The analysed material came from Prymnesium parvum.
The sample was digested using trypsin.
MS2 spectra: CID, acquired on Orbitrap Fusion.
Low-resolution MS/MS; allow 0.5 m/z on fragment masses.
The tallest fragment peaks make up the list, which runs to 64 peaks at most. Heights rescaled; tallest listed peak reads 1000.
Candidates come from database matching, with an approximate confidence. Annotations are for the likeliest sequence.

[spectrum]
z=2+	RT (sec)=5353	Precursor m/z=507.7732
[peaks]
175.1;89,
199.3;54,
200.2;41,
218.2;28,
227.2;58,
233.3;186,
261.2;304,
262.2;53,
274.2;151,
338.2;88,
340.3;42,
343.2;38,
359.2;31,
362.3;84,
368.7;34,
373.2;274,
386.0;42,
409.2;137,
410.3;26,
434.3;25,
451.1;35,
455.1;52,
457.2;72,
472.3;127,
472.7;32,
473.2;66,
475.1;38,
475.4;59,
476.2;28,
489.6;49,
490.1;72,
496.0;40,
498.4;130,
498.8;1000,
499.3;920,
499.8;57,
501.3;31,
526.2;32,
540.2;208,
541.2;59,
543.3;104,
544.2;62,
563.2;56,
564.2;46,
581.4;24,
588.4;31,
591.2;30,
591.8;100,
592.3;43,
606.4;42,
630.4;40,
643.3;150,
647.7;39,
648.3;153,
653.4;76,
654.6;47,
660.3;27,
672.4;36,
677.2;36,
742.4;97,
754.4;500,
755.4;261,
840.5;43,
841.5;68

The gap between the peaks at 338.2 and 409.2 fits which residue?
Peak-to-peak difference 71.0; matches alanine (A), residue mass 71.0.

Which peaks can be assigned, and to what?
175.1 -> y1 +R, 338.2 -> y2 +Y, 409.2 -> y3 +A, 540.2 -> y4 +M, 653.4 -> y5 +I, 754.4 -> y6 +T, 261.2 -> b2 +LF, 362.3 -> b3 +T, 475.4 -> b4 +I, 606.4 -> b5 +M, 840.5 -> b7 +AY, 457.2 -> b4-H2O, 588.4 -> b5-H2O, 233.3 -> a2, 498.8 -> p-H2O++, 410.3 -> y3 isotope, 541.2 -> y4 isotope, 755.4 -> y6 isotope

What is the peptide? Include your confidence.
LFTIMAYR (very high)

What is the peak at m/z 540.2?
m/z 540.2 represents y4, namely the last 4 residues (MAYR), charge 1+.

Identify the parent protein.
50S ribosomal protein L17 (AB1Y20_016756, A0AB34IC79), residues 134 to 141.

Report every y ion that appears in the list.
y1, y2, y3, y4, y5 and y6.

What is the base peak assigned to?
The ion p-H2O++ gives the peak at m/z 498.8; it corresponds to the whole peptide after loss of water.